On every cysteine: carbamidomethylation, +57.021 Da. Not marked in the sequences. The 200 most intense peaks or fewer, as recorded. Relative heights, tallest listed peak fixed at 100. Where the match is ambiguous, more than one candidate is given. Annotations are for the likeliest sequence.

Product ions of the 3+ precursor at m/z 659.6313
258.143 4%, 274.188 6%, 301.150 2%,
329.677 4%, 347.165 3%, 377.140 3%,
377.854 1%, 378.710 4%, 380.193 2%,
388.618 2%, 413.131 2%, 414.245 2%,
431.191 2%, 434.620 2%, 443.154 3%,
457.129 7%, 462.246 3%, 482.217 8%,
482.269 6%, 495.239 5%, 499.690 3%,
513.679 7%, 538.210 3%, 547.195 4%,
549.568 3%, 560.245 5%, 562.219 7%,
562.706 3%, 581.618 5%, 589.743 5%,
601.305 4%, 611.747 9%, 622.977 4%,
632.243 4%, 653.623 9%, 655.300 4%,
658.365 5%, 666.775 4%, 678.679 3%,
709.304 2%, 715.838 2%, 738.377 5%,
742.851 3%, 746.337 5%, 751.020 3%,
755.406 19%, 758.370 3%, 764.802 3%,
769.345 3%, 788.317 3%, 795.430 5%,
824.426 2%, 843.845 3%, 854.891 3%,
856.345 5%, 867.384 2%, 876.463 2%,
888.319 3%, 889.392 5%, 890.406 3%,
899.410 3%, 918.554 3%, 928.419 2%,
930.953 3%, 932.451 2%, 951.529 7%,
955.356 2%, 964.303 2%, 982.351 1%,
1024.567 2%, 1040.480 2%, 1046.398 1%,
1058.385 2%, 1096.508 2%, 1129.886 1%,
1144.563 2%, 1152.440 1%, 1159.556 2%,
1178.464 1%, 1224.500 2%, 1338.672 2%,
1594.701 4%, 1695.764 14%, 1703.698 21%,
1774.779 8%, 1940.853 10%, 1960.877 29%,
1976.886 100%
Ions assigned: y2 (274.188); b3 (301.150); y6 2+ (329.677); p-H2O 3+ (653.623); y7-NH3 (738.377); y13 2+ (746.337); y7 (755.406); y16 2+ (889.392); y9 (951.529); y12 (1338.672); b16 (1703.698); p (1976.886)
Possible sequences:
* QATQGDCNIPVPPATDVR and a calcium ion in place of two protons (+37.947 Da), position not fixed by the fragments - 40%
Observed mass: 1975.872 Da

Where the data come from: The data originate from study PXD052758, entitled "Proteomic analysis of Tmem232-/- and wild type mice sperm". Organism: Mus musculus. Recorded for this sample: material: sperm from caudal epididymis; time: 8 weeks old; multiplexed genotypes: Tmem232 knockout and wild type. Protease: trypsin. Analysis was carried out on timsTOF Pro. Where isotope peaks gave a fragment's charge, it was converted to its singly charged m/z.